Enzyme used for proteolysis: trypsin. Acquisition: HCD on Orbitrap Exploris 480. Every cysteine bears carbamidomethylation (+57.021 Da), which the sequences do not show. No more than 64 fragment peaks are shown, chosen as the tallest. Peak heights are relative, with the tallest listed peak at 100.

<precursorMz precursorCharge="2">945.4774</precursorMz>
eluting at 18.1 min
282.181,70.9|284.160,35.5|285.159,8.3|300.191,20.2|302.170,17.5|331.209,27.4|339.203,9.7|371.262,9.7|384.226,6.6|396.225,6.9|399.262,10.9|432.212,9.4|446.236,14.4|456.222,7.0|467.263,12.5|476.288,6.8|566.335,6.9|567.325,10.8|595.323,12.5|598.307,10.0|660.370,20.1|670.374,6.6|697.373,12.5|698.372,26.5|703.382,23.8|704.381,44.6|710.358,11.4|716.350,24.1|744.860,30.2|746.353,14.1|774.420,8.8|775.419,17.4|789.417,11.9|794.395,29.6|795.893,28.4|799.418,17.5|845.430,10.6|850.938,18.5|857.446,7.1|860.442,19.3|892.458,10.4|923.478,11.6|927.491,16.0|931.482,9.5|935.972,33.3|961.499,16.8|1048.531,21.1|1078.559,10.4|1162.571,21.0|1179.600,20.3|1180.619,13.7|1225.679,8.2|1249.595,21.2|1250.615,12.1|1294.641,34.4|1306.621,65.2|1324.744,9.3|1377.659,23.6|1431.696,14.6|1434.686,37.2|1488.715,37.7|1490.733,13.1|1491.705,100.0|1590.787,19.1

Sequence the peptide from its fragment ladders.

The precursor ion (m/z 945.4774, charge 2+) has a neutral mass of 1888.940 Da.

y series, read from the C-terminus, starting from water plus a proton (19.018):
y? 331.209: +312.191 = a mass that would fit R + R
y? 446.236: +115.027 = D
y? 660.370: +214.134 = a gap, perhaps L/I + T
y? 789.417: +129.047 = E
y? 860.442: +71.025 = A
y? 961.499: +101.057 = T
y? 1048.531: +87.032 = S
y? 1162.571: +114.040 = N
y? 1249.595: +87.024 = S
y? 1306.621: +57.026 = G
y? 1377.659: +71.038 = A
y? 1434.686: +57.027 = G
y? 1491.705: +57.019 = G
y? 1590.787: +99.082 = V
Interval from the last y ion to the full peptide (MH+): 299.16 = a gap, perhaps L/I + W

b ions read from the N-terminal end; the starting point is a proton (1.007):
b? 300.191: +299.184 = an unresolved gap
b? 399.262: +99.071 = V

Partial sequence: [299.184]VGGAGSNSTAE[214.134]D[312.191].

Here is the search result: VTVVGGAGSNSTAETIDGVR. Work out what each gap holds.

The gap of 299.184 is VTV, calculated 299.185.
The gap of 214.134 is TI, calculated 214.132.
The gap of 312.191 is GVR, calculated 312.191.
Peptide mass: 1888.949 Da (calculated).

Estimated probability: 99%
Peak assignments: 282.18 is b3-H2O; 300.19 is b3; 331.21 is y3; 399.26 is b4; 446.24 is y4; 566.34 is b7-H2O; 660.37 is y6; 746.35 is y16^2; 789.42 is y7; 795.89 is y17^2; 845.43 is y18^2; 860.44 is y8; 961.50 is y9; 1048.53 is y10; 1162.57 is y11; 1249.60 is y12; 1306.62 is y13; 1377.66 is y14; 1434.69 is y15; 1491.71 is y16; 1590.79 is y17